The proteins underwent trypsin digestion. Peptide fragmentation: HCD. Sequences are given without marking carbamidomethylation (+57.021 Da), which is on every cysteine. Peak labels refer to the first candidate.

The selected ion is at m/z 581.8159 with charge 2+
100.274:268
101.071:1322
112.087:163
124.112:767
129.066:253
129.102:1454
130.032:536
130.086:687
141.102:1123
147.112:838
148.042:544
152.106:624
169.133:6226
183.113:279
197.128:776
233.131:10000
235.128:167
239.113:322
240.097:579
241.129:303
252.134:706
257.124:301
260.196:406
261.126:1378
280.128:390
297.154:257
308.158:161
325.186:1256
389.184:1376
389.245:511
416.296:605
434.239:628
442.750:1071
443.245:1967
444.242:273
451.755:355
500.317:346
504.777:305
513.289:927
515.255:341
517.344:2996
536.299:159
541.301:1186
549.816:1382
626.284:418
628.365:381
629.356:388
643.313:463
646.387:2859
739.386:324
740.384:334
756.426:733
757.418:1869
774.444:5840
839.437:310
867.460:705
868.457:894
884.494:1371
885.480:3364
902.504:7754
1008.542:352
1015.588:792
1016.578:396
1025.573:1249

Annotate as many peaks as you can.
147.112 y1; 260.196 y2; 416.296 y3; 517.344 y4; 646.387 y5; 774.444 y6; 902.504 y7; 451.755 y7^2; 1015.588 y8; 261.126 b2; 389.184 b3; 129.102 y1-18; 130.086 y1-17; 500.317 y4-17; 629.356 y5-17; 757.418 y6-17; 884.494 y7-18; 885.480 y7-17; 442.750 y7-18^2; 443.245 y7-17^2; 197.128 b2-64; 325.186 b3-64; 839.437 b7-64; 233.131 a2; 549.816 p-64^2; 257.124 int QQ; 515.255 int QETR; 101.071 imm Q; 112.087 imm R-17

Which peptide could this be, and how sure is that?
* M[+15.9949]IQQETRLK	99%

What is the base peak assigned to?
The identity of the m/z 233.131 peak is a2: the first 2 residues (MI), charge 1+, minus CO.

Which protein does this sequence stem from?
Large ribosomal subunit protein uL14 (rplN, P12875), residues 1 to 9.